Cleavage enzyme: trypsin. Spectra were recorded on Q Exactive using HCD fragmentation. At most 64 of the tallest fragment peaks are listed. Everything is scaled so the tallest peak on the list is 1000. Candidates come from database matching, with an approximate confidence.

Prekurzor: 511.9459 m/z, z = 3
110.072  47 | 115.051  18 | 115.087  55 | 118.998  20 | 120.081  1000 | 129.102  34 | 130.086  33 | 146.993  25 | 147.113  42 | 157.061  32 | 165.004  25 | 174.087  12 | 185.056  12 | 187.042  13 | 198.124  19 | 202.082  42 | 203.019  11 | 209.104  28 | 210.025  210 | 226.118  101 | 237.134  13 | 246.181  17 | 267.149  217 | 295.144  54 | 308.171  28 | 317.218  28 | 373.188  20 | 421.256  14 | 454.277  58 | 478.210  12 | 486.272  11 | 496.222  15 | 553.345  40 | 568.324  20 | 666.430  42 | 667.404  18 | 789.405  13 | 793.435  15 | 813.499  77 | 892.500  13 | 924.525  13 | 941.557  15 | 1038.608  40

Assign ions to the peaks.
120.081: Imm-F; 267.149: a2; 226.118: internal PQ; 813.499: y7; 454.277: y4; 295.144: b2; 110.072: Imm-H; 147.113: y1; 202.082: internal SN; 666.430: y6; 553.345: y5; 1038.608: y9; 129.102: y1-H2O; 130.086: y1-NH3; 308.171: internal VHA; 209.104: internal HA; 317.218: y3; 373.188: internal PQF; 198.124: internal PQ-CO; 246.181: y2; 496.222: b4; 941.557: y8; 421.256: internal LVHA; 924.525: y8-NH3; 237.134: internal VH; 478.210: b4-H2O; 174.087: internal SN-CO; 486.272: internal PQFL

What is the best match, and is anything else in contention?
#1 FFSNPQFLVHAVK 0.99

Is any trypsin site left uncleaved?
Count: 0.